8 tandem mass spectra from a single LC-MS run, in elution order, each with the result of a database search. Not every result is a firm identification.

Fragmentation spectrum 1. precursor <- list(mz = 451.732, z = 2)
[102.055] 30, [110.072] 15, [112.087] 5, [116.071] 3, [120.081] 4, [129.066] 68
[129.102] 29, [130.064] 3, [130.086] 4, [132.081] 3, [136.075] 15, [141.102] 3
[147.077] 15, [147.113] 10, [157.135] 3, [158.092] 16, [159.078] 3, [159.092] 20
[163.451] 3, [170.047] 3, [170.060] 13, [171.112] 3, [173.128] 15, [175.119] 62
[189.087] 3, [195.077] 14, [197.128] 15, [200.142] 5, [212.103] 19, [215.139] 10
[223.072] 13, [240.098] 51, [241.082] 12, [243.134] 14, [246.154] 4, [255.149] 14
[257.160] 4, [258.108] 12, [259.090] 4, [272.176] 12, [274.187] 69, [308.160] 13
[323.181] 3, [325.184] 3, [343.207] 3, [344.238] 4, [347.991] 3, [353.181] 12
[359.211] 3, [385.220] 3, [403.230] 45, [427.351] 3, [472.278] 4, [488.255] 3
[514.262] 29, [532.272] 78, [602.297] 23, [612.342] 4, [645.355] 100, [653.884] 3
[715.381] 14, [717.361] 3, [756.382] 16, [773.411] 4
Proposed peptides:
1. EQLEEVR (0.98)
Calculated mass: 901.4505 Da | Matched intensity: 58% | Precursor neutral mass: 901.449 Da | Residues the ladder does not order: none
Peaks accounted for: y1 +R at 175.119; y2 +V at 274.187; y3 +E at 403.230; y4 +E at 532.272; y5 +L at 645.355; y5²⁺ at 323.181; y6 +Q at 773.411; b2 +EQ at 258.108; y1-NH3 at 158.092; y2-NH3 at 257.160; y3-H2O at 385.220; y4-H2O at 514.262; y6-NH3 at 756.382; b2-H2O at 240.098; b2-NH3 at 241.082; b3-H2O at 353.181; a1 at 102.055; int. LE-CO at 215.139; int. LE at 243.134; int. EE at 259.090; Imm-R-NH3 at 112.087

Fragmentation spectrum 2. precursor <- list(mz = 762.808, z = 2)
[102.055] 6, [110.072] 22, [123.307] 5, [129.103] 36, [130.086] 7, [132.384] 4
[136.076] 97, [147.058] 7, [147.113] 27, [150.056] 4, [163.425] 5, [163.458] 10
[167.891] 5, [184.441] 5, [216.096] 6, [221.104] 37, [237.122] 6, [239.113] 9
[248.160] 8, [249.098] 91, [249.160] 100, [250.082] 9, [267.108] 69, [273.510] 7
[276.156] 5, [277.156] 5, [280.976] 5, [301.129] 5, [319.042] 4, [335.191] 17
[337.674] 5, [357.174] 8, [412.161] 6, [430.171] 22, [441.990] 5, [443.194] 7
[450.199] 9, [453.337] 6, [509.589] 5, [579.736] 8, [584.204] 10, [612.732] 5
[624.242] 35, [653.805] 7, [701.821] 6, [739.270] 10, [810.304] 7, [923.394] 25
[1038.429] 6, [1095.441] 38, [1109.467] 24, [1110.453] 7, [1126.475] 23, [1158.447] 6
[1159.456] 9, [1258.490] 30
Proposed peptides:
1. EHYGDLADC[+71.0371]C[+71.0371]EK (0.90)
Precursor neutral mass: 1523.601 Da
Peaks accounted for: y1 +K at 147.113; y2 +E at 276.156; y3 +C[+71.0371] at 450.199; y4 +C[+71.0371] at 624.242; y5 +D at 739.270; y6 +A at 810.304; y7 +L at 923.394; y8 +D at 1038.429; y9 +G at 1095.441; y10 +Y at 1258.490; b2 +EH at 267.108; b3 +Y at 430.171; y1-H2O at 129.103; y1-NH3 at 130.086; b2-H2O at 249.098; b3-H2O at 412.161; b5-H2O at 584.204; a1 at 102.055; a2 at 239.113; int. HY at 301.129; int. GDLA at 357.174; Imm-H at 110.072; Imm-Y at 136.076

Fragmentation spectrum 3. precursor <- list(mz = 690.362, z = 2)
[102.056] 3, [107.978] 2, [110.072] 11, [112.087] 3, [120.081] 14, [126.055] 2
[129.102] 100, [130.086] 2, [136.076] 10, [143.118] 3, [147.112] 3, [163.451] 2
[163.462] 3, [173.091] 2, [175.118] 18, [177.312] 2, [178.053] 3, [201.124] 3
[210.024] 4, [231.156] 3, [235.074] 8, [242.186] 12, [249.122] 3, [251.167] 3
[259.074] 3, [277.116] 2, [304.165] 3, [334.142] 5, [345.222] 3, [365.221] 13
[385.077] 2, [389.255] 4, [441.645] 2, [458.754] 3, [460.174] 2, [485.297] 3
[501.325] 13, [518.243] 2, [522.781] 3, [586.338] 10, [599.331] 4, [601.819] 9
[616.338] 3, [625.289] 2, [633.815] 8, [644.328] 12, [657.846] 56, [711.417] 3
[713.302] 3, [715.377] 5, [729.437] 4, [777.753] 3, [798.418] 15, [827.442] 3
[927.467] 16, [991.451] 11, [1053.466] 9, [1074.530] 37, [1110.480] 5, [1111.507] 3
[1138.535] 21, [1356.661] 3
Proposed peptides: no confident match
Precursor neutral mass: 1378.709 Da

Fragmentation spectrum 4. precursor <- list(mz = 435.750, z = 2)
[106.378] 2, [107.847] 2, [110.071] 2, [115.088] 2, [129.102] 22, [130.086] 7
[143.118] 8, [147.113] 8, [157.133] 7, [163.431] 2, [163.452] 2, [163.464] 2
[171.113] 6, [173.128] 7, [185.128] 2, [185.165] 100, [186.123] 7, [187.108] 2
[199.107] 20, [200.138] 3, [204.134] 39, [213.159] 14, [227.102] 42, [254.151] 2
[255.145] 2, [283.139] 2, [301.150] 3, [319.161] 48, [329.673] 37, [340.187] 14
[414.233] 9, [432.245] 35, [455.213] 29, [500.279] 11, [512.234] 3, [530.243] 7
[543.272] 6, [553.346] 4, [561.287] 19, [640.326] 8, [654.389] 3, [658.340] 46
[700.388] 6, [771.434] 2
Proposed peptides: no confident match
Precursor neutral mass: 869.485 Da

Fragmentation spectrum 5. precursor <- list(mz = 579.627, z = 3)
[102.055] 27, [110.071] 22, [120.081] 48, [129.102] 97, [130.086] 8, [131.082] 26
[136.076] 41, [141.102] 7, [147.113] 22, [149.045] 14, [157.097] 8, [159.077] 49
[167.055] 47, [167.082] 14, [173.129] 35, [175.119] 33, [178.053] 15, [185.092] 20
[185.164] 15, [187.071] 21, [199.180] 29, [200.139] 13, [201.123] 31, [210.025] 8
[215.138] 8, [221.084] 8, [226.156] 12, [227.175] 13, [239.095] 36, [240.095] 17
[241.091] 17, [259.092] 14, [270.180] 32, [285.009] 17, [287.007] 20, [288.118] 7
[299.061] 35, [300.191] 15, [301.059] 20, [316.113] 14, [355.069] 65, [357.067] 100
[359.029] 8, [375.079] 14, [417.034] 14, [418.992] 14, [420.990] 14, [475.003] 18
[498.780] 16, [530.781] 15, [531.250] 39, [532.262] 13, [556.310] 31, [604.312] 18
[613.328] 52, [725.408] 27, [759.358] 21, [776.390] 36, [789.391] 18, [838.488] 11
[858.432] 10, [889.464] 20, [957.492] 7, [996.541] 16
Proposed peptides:
1. TGEEIFGTIGM(ox)RPNAK (0.85)
Calculated mass: 1735.8563 Da | Matched intensity: 26% | Precursor neutral mass: 1735.859 Da | Residues the ladder does not order: T1-G2, E4-I5, G7-I9, G10-A15
Peaks accounted for: y1 +K at 147.113; y7 at 789.391; y10²⁺ +GTI at 530.781; y11²⁺ +F at 604.312; b2 +TG at 159.077; b3 +E at 288.118; y1-H2O at 129.102; y1-NH3 at 130.086; y2-H2O at 200.139; y2-NH3 at 201.123; y8-CH4SO at 838.488; y10-CH4SO²⁺ at 498.780; a2 at 131.082; Imm-E at 102.055; Imm-F at 120.081

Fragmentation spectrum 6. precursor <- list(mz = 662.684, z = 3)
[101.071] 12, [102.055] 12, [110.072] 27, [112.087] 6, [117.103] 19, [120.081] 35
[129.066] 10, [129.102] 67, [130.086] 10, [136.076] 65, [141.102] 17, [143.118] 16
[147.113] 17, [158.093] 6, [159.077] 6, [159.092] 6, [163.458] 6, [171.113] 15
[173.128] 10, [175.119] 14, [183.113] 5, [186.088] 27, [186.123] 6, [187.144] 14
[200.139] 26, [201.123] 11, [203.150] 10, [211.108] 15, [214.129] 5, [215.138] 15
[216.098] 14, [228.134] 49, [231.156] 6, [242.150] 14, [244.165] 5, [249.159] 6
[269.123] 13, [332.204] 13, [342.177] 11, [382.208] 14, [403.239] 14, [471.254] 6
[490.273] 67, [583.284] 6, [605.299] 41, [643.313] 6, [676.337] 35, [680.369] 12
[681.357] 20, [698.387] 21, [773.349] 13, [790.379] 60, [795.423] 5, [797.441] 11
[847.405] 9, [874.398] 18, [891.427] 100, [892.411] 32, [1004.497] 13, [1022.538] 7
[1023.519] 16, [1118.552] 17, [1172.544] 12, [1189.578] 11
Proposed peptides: unassigned
Precursor neutral mass: 1985.030 Da

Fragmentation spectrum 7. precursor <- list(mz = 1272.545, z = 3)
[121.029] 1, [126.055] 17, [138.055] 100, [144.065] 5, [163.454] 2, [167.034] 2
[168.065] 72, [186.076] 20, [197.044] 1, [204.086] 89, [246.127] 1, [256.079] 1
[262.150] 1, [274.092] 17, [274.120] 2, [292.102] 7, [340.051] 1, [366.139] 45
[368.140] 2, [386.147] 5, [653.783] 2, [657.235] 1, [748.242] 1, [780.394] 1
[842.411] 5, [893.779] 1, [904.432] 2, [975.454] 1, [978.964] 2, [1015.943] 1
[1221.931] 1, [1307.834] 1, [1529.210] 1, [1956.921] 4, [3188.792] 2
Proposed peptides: unidentified
Precursor neutral mass: 3814.613 Da

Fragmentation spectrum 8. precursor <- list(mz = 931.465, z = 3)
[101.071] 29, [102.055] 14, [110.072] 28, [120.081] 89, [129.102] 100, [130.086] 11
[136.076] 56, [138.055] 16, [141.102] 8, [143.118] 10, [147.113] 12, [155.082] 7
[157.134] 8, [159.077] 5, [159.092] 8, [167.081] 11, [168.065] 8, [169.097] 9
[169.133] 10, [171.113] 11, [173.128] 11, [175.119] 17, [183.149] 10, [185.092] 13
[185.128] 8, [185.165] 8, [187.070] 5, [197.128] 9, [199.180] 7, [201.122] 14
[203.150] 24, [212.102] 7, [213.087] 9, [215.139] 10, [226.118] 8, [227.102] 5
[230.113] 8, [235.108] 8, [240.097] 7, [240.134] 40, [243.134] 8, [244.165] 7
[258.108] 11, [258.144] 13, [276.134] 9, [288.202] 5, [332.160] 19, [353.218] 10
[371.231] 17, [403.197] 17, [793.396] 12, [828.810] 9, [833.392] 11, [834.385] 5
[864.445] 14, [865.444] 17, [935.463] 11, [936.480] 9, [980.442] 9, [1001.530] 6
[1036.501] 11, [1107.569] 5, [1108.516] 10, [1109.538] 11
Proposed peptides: unidentified
Precursor neutral mass: 2791.373 Da

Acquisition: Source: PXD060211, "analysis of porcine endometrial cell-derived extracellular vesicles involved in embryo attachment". Biological source: Sus scrofa domesticus. Recorded for this sample: strain: primary endometrial cells; material: extracellular vesicles from cell culture medium; medium: DMEM without fetal bovine serum. Enzyme used for proteolysis: trypsin. MS instrument: Q Exactive.